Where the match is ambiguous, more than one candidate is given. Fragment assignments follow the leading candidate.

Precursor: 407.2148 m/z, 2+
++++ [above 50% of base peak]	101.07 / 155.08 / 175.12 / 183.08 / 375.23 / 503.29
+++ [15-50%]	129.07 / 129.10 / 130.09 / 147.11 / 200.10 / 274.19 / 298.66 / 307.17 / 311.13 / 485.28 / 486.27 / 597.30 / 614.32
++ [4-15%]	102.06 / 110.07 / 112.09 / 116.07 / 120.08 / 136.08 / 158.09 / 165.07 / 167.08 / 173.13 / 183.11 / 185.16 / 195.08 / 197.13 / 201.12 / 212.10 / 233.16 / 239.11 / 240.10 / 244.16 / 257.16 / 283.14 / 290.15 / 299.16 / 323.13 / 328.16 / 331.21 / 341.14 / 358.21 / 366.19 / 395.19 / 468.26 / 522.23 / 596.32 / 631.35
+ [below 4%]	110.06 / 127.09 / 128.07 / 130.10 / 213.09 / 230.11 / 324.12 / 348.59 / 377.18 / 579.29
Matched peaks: 175.12 [y1 +R] | 274.19 [y2 +V] | 375.23 [y3 +T] | 503.29 [y4 +Q] | 631.35 [y5 +Q] | 183.08 [b2 +[Gln->pyro-Glu]-QA] | 311.13 [b3 +Q] | 158.09 [y1-NH3] | 257.16 [y2-NH3] | 358.21 [y3-NH3] | 485.28 [y4-H2O] | 486.27 [y4-NH3] | 614.32 [y5-NH3] | 307.17 [y5-H2O++] | 165.07 [b2-H2O] | 522.23 [b5-H2O] | 155.08 [a2] | 283.14 [a3] | 173.13 [internal TV-CO] | 183.11 [internal TV-H2O] | 200.10 [internal AQ] | 201.12 [internal TV] | 212.10 [internal QT-H2O] | 230.11 [internal QT] | 328.16 [internal AQQ] | 101.07 [immonium Q] | 112.09 [immonium R-NH3]
Suggested sequence: [Gln->pyro-Glu]-QAQQTVR
ID confidence: 0.99
Other candidates: none close
Molecular formula: C33H56N12O12
Theoretical neutral mass: 812.4141 Da
Precursor mass error: +1.2 ppm
Cleavages seen: 5 of 6
Source protein: Stalled ribosome sensor GCN1 (GCN1, Q92616)
Measured neutral mass: 812.415 Da

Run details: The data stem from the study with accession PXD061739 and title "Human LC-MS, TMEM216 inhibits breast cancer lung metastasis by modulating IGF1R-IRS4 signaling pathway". Sample source (organism): Homo sapiens. The sample: strain: 293FT; material: cells; genotype: Flag-TMEM216 expression; treatment: Flag pull-down, bait TMEM216; extract: anti-Flag affinity eluate, SDS-PAGE gel band. Peptides were generated by digestion with trypsin. Fragmentation: HCD; instrument: Q Exactive.